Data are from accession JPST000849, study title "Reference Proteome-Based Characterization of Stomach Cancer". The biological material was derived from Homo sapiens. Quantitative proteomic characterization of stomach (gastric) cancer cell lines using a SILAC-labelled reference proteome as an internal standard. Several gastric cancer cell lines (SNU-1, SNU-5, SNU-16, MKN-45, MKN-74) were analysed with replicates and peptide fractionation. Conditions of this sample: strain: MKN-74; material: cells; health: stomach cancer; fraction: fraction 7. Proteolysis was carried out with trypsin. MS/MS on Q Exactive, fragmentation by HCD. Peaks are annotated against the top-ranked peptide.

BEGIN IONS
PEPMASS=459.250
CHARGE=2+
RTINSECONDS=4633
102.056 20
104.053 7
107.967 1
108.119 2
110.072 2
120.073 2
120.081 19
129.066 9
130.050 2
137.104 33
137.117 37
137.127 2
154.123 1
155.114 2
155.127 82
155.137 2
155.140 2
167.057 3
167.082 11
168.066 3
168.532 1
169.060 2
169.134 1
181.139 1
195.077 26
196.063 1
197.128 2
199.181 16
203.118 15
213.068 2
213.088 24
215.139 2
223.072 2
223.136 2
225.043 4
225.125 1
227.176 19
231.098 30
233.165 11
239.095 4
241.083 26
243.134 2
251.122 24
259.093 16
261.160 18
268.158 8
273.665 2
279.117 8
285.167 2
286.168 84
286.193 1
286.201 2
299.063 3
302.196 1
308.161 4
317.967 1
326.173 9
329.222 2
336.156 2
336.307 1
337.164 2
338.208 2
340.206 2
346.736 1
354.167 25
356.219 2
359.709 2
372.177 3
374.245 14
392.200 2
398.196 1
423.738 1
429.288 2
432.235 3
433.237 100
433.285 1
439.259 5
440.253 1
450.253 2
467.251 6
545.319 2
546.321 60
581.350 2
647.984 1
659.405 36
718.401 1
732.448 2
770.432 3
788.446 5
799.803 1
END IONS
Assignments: 155.127 y1, 286.168 y2, 433.237 y3, 546.321 y4, 273.665 y4++, 659.405 y5, 788.446 y6, 259.093 b2, 372.177 b3, 137.117 y1-H2O, 268.158 y2-H2O, 770.432 y6-H2O, 241.083 b2-H2O, 354.167 b3-H2O, 467.251 b4-H2O, 102.056 a1, 231.098 a2, 199.181 int(LL-CO), 215.139 int(EL-CO), 225.125 int(EL-H2O), 227.176 int(LL), 233.165 int(LF-CO), 243.134 int(EL), 251.122 int(FM-CO), 261.160 int(LF), 279.117 int(FM), 338.208 int(ELL-H2O), 356.219 int(ELL), 374.245 int(LLF), 392.200 int(LFM), 104.053 immonium M, 120.081 immonium F
Peptide: EELLFMK(+8) (0.99)
PTMs: a heavy SILAC label on K7; Calculated monoisotopic mass: 916.4819 Da; Explained intensity: 75%; Backbone bonds with an ion: 6 of 6; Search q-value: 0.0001; Organism: Homo sapiens; Measured neutral mass: 916.485 Da; Order not shown by the fragments: none